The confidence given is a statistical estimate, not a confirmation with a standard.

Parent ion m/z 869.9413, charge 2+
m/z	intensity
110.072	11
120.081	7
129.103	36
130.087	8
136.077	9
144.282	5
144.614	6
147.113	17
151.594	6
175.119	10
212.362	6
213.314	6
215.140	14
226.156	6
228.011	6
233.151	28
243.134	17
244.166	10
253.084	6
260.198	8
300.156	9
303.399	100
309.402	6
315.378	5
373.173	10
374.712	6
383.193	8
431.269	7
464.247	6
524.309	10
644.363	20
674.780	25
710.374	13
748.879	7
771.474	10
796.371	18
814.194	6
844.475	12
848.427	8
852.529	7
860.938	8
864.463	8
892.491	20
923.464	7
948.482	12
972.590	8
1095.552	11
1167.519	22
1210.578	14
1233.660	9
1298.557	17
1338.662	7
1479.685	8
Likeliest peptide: LEGTKDFTHGETYIK (prob. 0.99)
Monoisotopic mass: 1737.8574 Da
Error: +6.1 ppm
Matched intensity: 35%
Backbone bonds with an ion: 10 of 14
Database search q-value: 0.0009
Stretches of unproven order: L1-E2, T8-H9, G10-E11, T12-Y13
Explained peaks: 147.113 [y(1)], 260.198 [y(2)], 524.309 [y(4)], 710.374 [y(6)], 948.482 [y(8)], 1095.552 [y(9)], 1210.578 [y(10)], 1338.662 [y(11)], 748.879 [y(13)++], 243.134 [b(2)], 300.156 [b(3)], 1479.685 [b(13)], 129.103 [y(1)-H2O], 130.087 [y(1)-NH3], 383.193 [b(4)-H2O], 215.140 [a(2)], 860.938 [precursor-H2O++], 110.072 [imm. H], 120.081 [imm. F], 136.077 [imm. Y]

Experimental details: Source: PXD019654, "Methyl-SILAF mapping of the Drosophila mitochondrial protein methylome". The sample derives from Drosophila melanogaster. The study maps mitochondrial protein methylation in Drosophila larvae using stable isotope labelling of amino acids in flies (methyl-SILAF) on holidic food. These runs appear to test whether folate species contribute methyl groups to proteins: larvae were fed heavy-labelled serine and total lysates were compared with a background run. The enzyme used for digestion was trypsin. Fragmentation method: HCD.